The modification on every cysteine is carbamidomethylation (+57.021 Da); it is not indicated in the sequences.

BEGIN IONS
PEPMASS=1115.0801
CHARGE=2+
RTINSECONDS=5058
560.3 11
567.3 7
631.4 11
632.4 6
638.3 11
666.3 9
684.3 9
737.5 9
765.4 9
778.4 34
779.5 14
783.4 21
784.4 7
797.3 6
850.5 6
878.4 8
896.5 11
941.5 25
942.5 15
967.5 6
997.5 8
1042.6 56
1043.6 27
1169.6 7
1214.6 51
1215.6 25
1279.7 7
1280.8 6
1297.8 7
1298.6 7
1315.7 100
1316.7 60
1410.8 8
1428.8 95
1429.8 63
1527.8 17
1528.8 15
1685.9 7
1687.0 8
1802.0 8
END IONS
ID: VS[Formyl]TIDGTVITTATYFANLWK (confidence 0.45); alternatively VST[Formyl]IDGTVITTATYFANLWK (confidence 0.20); alternatively [Formyl]-VSTIDGTVITTATYFANLWK (confidence 0.10); alternatively VSTIDGT[Formyl]VITTATYFANLWK (confidence 0.05)
Measured neutral mass: 2228.146 Da
Labelled peaks for the leading candidate:
mz,ion
560.3,y4
631.4,y5
778.4,y6
941.5,y7
1042.6,y8
1214.6,y10
1315.7,y11
1428.8,y12
1527.8,y13
1685.9,y15
1297.8,y11-H2O
1298.6,y11-NH3
1410.8,y12-H2O
684.3,b7-H2O
783.4,b8-H2O
896.5,b9-H2O
997.5,b10-H2O
1169.6,b12-H2O
632.4,y5 isotope
779.5,y6 isotope
942.5,y7 isotope
1043.6,y8 isotope
1215.6,y10 isotope
1316.7,y11 isotope
1429.8,y12 isotope
1528.8,y13 isotope
1687.0,y15 isotope

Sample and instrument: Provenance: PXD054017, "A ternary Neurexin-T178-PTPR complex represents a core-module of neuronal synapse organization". The study's record names Mus musculus and Rattus norvegicus. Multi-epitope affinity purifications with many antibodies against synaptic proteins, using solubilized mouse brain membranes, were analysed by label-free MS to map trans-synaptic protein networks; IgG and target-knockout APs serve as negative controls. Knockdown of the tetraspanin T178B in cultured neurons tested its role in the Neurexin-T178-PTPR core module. Conditions of this sample: material: brain membrane fraction; treatment: affinity purification with anti-NRX1-3; method: Orbitrap Elite, CID top10. The protease here was trypsin. The method of fragmentation was CID. Fragment tolerance: 0.5 m/z.